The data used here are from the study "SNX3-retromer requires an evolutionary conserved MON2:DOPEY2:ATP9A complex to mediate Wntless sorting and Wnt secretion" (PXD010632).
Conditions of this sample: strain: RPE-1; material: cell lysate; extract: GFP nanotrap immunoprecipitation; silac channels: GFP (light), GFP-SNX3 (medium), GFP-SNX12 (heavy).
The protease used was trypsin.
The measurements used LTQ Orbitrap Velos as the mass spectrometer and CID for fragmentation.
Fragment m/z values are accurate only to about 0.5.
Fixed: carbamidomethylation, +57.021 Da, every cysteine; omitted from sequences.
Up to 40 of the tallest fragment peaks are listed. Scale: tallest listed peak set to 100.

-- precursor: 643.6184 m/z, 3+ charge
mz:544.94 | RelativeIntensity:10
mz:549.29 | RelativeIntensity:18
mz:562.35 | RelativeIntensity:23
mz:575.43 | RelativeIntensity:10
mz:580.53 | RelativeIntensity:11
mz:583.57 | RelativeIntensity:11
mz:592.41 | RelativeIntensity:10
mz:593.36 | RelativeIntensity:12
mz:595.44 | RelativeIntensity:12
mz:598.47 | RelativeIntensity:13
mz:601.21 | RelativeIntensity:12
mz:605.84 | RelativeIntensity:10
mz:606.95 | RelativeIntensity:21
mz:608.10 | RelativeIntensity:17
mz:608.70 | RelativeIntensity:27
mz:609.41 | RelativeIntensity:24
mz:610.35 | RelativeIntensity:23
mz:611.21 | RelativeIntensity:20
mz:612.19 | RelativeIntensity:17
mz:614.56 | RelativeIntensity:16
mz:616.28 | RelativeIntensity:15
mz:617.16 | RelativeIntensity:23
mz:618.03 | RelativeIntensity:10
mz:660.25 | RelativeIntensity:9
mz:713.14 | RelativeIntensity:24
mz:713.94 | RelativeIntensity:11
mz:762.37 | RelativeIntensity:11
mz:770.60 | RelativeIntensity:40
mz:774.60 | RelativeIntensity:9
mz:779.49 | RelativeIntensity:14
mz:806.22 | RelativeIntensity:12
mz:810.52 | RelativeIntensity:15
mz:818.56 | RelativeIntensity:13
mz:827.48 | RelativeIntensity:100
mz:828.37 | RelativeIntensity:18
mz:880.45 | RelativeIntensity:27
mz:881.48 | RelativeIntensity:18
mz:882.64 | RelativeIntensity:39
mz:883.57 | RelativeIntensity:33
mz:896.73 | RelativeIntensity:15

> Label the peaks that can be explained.
549.29,y(4)
779.49,y(6)
880.45,y(7)
562.35,y(9)++
713.14,y(12)++
770.60,y(13)++
827.48,y(14)++
806.22,b(7)
660.25,b(6)-NH3 or y(5)-H2O
881.48,y(7) iso1

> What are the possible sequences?
M(+15.99)QNDTAENETTEK(+8.01)EEK(+8.01) (99%)

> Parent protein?
Caldesmon (CALD1, Q05682), residues 137 to 152.